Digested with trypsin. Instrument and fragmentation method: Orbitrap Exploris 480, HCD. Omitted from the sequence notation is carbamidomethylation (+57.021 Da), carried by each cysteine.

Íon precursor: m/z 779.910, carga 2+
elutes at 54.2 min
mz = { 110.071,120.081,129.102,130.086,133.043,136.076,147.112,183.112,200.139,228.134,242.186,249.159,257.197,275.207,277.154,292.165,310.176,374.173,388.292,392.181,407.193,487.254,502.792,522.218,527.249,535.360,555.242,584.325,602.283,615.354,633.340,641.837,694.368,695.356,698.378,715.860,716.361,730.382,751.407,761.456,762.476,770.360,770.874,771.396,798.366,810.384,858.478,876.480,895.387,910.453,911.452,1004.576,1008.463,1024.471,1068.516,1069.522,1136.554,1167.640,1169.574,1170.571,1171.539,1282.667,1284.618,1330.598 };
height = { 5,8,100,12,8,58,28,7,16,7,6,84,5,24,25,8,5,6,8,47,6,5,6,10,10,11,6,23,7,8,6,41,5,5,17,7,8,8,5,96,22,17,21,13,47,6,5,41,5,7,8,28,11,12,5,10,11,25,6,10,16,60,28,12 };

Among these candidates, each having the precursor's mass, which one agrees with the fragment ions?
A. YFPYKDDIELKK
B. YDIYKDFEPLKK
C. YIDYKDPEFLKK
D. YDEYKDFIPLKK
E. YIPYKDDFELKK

(C)
Matches among the b and y ions: 6 for A, 15 for B, 19 for C, 6 for D and 9 for E.

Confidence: near certain
Annotated peaks:
F immonium	120.08
y1-H2O	129.10
y1-NH3	130.09
Y immonium	136.08
y1	147.11
internal LK	242.19
a2	249.16
y2-H2O	257.20
y2	275.21
b2	277.15
internal YK	292.17
b3-H2O	374.17
y3	388.29
b3	392.18
internal DYK	407.19
internal PEFL	487.25
y8(2+)	502.79
internal DYKD	522.22
a4	527.25
y4	535.36
b4	555.24
y9(2+)	584.33
internal PEFLK	615.35
y10(2+)	641.84
y11(2+)	698.38
y6	761.46
p-NH3(2+)	771.40
b6	798.37
y7-H2O	858.48
y7	876.48
y8	1004.58
y9	1167.64
b9	1171.54
y10	1282.67
b10	1284.62